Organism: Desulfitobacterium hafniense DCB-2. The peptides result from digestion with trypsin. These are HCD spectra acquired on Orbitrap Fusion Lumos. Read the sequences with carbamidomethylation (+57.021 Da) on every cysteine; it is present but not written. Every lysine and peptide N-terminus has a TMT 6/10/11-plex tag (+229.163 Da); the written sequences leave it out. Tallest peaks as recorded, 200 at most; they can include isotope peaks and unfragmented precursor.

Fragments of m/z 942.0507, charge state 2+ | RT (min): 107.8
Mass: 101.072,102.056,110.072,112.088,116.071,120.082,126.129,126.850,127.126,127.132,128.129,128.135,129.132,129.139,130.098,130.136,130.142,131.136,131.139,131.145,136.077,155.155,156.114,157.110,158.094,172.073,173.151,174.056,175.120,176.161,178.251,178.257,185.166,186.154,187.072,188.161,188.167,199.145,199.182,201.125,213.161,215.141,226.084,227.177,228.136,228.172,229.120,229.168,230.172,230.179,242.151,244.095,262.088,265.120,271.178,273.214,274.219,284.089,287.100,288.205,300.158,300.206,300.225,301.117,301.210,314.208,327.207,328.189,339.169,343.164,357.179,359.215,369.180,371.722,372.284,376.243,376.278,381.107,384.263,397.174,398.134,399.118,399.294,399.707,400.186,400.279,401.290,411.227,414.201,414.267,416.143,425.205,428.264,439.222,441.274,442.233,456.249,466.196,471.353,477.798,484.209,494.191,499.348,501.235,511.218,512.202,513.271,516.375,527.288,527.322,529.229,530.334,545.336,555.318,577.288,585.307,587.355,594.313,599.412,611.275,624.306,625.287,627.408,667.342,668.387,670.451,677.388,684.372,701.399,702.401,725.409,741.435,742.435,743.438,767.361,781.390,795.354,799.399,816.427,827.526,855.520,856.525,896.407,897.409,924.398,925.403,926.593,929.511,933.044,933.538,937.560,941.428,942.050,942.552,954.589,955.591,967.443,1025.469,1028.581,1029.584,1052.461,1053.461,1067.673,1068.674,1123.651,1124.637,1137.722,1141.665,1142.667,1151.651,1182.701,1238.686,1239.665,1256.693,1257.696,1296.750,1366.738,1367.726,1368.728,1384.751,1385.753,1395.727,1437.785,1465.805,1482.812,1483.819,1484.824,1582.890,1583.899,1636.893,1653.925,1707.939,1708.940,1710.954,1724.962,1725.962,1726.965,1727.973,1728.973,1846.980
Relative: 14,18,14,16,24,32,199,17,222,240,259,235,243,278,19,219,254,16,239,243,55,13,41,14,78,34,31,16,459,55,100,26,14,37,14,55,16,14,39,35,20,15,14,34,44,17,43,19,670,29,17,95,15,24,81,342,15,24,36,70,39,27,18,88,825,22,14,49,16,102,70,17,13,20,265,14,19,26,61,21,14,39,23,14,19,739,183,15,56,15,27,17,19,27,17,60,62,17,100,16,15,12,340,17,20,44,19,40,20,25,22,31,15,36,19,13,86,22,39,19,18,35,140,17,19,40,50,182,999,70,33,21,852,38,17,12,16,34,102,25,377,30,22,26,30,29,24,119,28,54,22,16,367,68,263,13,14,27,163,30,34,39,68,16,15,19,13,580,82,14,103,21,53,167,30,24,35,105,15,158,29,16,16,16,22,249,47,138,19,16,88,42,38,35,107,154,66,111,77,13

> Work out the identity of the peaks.
175.120 is y1 +R; 288.205 is y2 +L; 401.290 is y3 +L; 530.334 is y4 +E; 587.355 is y5 +G; 701.399 is y6 +N; 816.427 is y7 +D; 929.511 is y8 +L; 1028.581 is y9 +V; 1141.665 is y10 +I; 1256.693 is y11 +D; 1384.751 is y12 +Q; 1483.819 is y13 +V; 1582.890 is y14 +V; 301.210 is b1 +A; 400.279 is b2 +V; 499.348 is b3 +V; 627.408 is b4 +Q; 742.435 is b5 +D; 855.520 is b6 +I; 954.589 is b7 +V; 1067.673 is b8 +L; 1182.701 is b9 +D; 1296.750 is b10 +N; 1482.812 is b12 +GE; 157.110 is y1-18; 158.094 is y1-17; 271.178 is y2-17; 384.263 is y3-17; 684.372 is y6-17; 799.399 is y7-17; 1123.651 is y10-18; 1124.637 is y10-17; 1238.686 is y11-18; 1239.665 is y11-17; 1366.738 is y12-18; 1367.726 is y12-17; 725.409 is b5-17; 937.560 is b7-17; 273.214 is a1; 372.284 is a2; 471.353 is a3; 599.412 is a4; 827.526 is a6; 926.593 is a7; 933.044 is p-18^2; 933.538 is p-17^2; 942.050 is p^2; 172.073 is internal NG; 185.166 is internal IV-28; 187.072 is internal GE; 199.145 is internal VV; 199.182 is internal LL-28; 201.125 is internal DI-28; 213.161 is internal IV; 227.177 is internal LL; 228.136 is internal VQ; 229.120 is internal DI; 244.095 is internal QD; 287.100 is internal DNG; 300.158 is internal GEL; 301.117 is internal NGE; 327.207 is internal VVQ; 328.189 is internal DIV; 343.164 is internal VQD; 357.179 is internal QDI; 400.186 is internal LDNG; 414.201 is internal NGEL; 416.143 is internal DNGE; 441.274 is internal DIVL; 442.233 is internal VVQD; 456.249 is internal VQDI; 101.072 is Imm-Q; 102.056 is Imm-E; 112.088 is Imm-R-17; 230.172 is whole tag; 126.129 is reporter ion; 127.126 is reporter ion; 127.132 is reporter ion; 128.129 is reporter ion; 128.135 is reporter ion; 129.132 is reporter ion; 129.139 is reporter ion; 130.136 is reporter ion; 130.142 is reporter ion; 131.136 is reporter ion; 131.139 is reporter ion; 131.145 is reporter ion; 274.219 is a1 13C; 702.401 is y6 13C; 743.438 is b5 13C; 856.525 is b6 13C; 942.552 is p^2 13C; 955.591 is b7 13C; 1029.584 is y9 13C; 1068.674 is b8 13C; 1142.667 is y10 13C; 1257.696 is y11 13C; 1368.728 is y12-17 13C; 1385.753 is y12 13C; 1484.824 is y13 13C; 1583.899 is y14 13C

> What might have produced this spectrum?
1. AVVQDIVLDNGELLR [near certain, 99%]

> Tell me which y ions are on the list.
y1, y2, y3, y4, y5, y6, y7, y8, y9, y10, y11, y12, y13 and y14.

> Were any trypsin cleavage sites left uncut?
Missed cleavages: none.

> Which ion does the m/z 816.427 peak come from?
The peak at m/z 816.427 is y7: the last 7 residues (DNGELLR), charge 1+.

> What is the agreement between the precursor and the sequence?
Computed m/z 942.0436, giving +7.5 ppm error.